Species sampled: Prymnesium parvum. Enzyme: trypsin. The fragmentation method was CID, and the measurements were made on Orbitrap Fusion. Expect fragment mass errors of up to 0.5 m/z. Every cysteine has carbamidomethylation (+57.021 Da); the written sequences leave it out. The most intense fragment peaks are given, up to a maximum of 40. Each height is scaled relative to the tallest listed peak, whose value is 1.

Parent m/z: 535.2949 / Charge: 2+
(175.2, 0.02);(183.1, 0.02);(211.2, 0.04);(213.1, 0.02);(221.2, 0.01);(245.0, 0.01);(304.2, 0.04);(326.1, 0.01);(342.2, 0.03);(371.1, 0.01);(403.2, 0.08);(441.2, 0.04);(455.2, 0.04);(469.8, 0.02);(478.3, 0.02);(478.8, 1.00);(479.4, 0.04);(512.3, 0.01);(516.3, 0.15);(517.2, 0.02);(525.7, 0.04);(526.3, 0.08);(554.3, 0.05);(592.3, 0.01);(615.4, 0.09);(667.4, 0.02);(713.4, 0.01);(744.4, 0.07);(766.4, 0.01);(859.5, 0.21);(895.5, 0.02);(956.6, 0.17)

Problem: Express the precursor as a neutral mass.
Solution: Multiplying (m/z − 1.00728) by 2 gives a neutral mass of 1068.575 Da.

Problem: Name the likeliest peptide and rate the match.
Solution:
1. IPDEVLVER: 99%

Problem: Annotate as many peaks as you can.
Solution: y1 (175.2), a2 (183.1), b2 (211.2), y2 (304.2), y3 (403.2), b4 (455.2), y8-H2O^2+ (469.8), y8^2+ (478.8), y4 (516.3), y4 iso1 (517.2), prec-H2O^2+ (526.3), b5 (554.3), y5 (615.4), b6 (667.4), y6 (744.4), b7 (766.4), y7 (859.5), b8 (895.5), y8 (956.6)

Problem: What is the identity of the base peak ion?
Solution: It is y8^2+ at m/z 478.8: the last 8 residues (PDEVLVER), charge 2+.

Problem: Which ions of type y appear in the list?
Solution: y1, y2, y3, y4, y5, y6, y7 and y8.